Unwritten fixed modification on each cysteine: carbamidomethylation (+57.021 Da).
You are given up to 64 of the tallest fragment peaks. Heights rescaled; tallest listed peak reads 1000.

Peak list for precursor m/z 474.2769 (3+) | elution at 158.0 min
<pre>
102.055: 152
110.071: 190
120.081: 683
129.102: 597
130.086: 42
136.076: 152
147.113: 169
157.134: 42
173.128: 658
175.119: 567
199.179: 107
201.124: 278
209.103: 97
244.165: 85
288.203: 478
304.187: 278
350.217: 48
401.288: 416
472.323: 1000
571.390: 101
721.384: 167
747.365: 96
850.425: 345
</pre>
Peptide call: IVHLEEEVALLR
Match confidence: high
Mods: none | Calculated monoisotopic mass: 1419.8086 Da | Error: +0.2 ppm | Bond coverage: 7 of 11 | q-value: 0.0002 | Species: Pseudomonas putida | Observed mass: 1419.809 Da | Order not shown by the fragments: I1-H3, L4-E6
Matched peaks: imm(E) = 102.055, imm(H) = 110.071, y1 = 175.119, y2 = 288.203, b3 = 350.217, y3 = 401.288, y4 = 472.323, y5 = 571.390, b6 = 721.384, b7 = 850.425

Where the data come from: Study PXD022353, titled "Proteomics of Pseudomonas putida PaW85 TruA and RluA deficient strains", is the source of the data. Sample organism: Pseudomonas putida KT2440. Recorded for this sample: strain: PaW85 (KT2440 isogenic); material: whole cells; genotype: wild type; medium: M9 glucose + casamino acids; time: mid-log phase. The proteins had been digested by trypsin. MS used: LTQ Orbitrap XL.